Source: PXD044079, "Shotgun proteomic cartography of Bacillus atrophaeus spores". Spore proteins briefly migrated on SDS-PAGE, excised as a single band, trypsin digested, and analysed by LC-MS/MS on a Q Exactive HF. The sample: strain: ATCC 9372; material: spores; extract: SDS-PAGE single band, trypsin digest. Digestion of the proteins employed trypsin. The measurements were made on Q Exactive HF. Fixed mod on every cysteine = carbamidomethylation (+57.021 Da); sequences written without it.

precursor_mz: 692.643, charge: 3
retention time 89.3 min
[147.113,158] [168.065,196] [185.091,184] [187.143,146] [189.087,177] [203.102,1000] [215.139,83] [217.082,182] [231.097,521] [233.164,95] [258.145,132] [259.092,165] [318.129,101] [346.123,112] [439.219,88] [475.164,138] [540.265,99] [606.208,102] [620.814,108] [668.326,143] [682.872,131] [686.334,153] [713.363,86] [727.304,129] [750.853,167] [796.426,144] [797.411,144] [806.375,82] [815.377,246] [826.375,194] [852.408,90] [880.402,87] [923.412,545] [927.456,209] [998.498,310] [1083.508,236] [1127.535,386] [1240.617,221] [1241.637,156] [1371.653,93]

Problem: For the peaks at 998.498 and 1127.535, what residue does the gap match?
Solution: The distance between the peaks is 129.037, which fits the residue mass of glutamate (E), 129.043.

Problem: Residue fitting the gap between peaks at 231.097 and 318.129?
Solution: The step is 87.032; serine (S) has residue mass 87.032 and matches it.

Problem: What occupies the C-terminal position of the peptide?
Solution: The residue is lysine (K).

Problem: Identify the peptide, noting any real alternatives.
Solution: TESEEEMLEAMKQTYEK
How sure: very strong

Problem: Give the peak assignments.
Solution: 147.11 = y1 | 439.22 = y3 | 540.27 = y4 | 668.33 = y5 | 796.43 = y6 | 927.46 = y7 | 998.50 = y8 | 1127.54 = y9 | 1240.62 = y10 | 620.81 = y10^2 | 1371.65 = y11 | 686.33 = y11^2 | 750.85 = y12^2 | 815.38 = y13^2 | 923.41 = y15^2 | 231.10 = b2 | 318.13 = b3 | 258.15 = y2-H2O | 806.38 = y13-H2O^2 | 203.10 = a2 | 189.09 = int(ES-CO) | 217.08 = int(ES) | 259.09 = int(EE) | 346.12 = int(ESE) | 475.16 = int(ESEE)

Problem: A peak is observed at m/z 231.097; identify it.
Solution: The identity of the m/z 231.097 peak is b2: the first 2 residues (TE), charge 1+.